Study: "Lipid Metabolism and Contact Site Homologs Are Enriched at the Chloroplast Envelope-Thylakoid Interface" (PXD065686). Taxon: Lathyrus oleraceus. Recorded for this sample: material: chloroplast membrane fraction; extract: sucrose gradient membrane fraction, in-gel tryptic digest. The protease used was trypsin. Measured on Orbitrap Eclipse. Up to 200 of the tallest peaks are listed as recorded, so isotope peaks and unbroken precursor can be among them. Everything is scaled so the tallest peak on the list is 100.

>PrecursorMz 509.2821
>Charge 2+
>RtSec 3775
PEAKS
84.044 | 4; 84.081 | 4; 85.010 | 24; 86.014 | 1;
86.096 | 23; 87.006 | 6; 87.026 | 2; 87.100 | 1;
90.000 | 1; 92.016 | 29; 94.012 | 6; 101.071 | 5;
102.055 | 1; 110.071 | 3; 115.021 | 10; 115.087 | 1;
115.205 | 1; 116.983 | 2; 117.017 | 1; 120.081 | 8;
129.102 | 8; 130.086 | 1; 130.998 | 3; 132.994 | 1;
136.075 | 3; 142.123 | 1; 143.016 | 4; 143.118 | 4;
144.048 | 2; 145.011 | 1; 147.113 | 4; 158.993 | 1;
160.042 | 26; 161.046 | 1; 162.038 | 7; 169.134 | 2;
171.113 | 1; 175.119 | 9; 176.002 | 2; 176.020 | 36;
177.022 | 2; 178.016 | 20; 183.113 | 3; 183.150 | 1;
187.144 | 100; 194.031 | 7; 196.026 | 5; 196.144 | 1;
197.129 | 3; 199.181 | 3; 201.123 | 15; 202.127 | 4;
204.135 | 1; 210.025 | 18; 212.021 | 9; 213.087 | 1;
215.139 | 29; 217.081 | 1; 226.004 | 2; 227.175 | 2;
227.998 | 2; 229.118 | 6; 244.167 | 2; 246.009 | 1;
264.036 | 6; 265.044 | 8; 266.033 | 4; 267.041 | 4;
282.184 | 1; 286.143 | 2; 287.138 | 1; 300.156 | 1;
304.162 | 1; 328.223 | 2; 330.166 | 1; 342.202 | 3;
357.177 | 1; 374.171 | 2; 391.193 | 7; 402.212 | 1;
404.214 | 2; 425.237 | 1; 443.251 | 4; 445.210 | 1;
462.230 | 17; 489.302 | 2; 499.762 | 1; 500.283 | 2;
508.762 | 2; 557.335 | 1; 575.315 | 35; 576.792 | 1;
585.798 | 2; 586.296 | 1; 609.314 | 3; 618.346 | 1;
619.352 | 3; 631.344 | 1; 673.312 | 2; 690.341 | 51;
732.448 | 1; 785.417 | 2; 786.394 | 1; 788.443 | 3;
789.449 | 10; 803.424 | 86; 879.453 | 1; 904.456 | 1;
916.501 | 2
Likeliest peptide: TLLDLASER
Assignment confidence: confident
PTMs: none; Elemental formula: C43H76N12O16; Theoretical neutral mass: 1016.5502 Da; Error: -0.6 ppm; Intensity explained: 54%; Bonds covered: 8 of 8; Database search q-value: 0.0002
Ions assigned:
84.044: immonium E-H2O
86.096: immonium L/I
87.100: immonium L/I+i
102.055: immonium E
175.119: y1
187.144: a2
197.129: b2-H2O
199.181: internal LL-CO
201.123: internal LD-CO
202.127: internal LD-CO+i
215.139: b2
217.081: internal SE
227.175: internal LL
229.118: internal LD
287.138: y2-NH3
300.156: internal DLA
304.162: y2
328.223: b3
342.202: internal LLD
374.171: y3-NH3
391.193: y3
402.212: y7²⁺
425.237: b4-H2O
443.251: b4
462.230: y4
575.315: y5
673.312: y6-NH3
690.341: y6
785.417: y7-H2O
786.394: y7-NH3
803.424: y7
916.501: y8